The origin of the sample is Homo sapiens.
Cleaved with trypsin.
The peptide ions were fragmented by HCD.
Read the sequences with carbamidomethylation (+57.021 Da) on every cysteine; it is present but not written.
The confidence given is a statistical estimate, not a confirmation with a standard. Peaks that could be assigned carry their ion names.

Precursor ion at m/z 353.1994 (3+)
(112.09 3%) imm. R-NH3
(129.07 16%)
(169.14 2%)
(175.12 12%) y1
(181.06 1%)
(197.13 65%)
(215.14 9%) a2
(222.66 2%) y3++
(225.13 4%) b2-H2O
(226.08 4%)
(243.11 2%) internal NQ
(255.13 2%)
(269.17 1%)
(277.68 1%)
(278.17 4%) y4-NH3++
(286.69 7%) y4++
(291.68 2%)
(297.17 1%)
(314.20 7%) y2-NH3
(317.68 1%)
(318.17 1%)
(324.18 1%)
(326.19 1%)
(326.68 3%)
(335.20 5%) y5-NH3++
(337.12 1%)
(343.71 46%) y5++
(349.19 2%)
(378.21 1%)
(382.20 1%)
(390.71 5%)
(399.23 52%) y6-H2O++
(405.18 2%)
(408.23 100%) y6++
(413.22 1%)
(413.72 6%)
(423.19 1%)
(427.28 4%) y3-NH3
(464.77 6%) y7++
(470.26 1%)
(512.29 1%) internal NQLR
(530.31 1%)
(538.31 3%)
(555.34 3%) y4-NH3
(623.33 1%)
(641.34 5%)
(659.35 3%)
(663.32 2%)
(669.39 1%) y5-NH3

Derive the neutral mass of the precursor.
From (m/z − 1.00728) × 3 we get 1056.576 Da.

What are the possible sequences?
{"EIENQLRR": 0.99}

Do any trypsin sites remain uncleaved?
Missed cleavages: 1; C-terminal to R7.

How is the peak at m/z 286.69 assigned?
m/z 286.69 is y4++: the last 4 residues (QLRR), charge 2+.

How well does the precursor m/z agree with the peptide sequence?
Taking 353.1965 as the calculated m/z, the error equals +8.3 ppm.

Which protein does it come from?
Angiopoietin-related protein 3 (ANGPTL3, Q9Y5C1), residues 198 to 205.